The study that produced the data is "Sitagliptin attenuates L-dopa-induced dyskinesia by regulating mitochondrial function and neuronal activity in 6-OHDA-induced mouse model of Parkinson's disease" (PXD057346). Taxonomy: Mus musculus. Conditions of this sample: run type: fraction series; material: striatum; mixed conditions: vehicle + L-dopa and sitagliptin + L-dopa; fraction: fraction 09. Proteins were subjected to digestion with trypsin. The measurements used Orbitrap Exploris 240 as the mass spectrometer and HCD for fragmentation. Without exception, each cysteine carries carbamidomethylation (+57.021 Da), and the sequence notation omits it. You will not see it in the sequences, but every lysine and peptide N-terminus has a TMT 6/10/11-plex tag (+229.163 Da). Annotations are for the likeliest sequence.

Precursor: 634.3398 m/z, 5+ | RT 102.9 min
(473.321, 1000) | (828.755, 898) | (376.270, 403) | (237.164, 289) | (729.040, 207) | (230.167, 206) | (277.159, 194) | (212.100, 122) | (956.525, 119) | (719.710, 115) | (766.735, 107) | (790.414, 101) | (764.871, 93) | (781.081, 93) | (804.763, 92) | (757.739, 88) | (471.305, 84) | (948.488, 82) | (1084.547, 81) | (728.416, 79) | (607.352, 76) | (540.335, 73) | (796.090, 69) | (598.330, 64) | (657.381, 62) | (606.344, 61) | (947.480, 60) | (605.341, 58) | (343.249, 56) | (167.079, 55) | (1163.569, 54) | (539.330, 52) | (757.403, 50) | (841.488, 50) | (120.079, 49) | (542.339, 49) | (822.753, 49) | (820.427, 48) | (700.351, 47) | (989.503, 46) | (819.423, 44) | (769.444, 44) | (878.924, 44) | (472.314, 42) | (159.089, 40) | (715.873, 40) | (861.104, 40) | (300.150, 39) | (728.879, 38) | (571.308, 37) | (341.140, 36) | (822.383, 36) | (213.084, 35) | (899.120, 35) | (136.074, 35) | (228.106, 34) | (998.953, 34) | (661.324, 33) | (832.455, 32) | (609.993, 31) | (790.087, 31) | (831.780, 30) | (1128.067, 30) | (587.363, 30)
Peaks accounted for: y1 at 376.270, y2 at 473.321, y2(2+) at 237.164, y3 at 587.363, b1 at 343.249, b2 at 471.305, b3 at 657.381, b4 at 728.416, b6 at 956.525, b16(3+) at 729.040, b17(3+) at 766.735, b18(3+) at 790.414, b19(3+) at 828.755, b20(3+) at 861.104, b21(3+) at 899.120, b16-NH3(2+) at 1084.547, int. PN at 212.100, int. DP at 213.084, int. AID at 300.150, W immonium at 159.089, cleaved tag at 230.167
Best match: LQWAIDEEELRRSLSELADPNPK (confidence 0.99)
Modifications: only the fixed ones; Elemental formula: C134[13C]8H229N35[15N]2O44; Precursor error: -12.7 ppm; Explained intensity: 63%; Backbone bonds with an ion: 12 of 22; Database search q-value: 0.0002; Neutral mass: 3166.663 Da; Order not fixed by the main ion series: I5-D6, E7-E16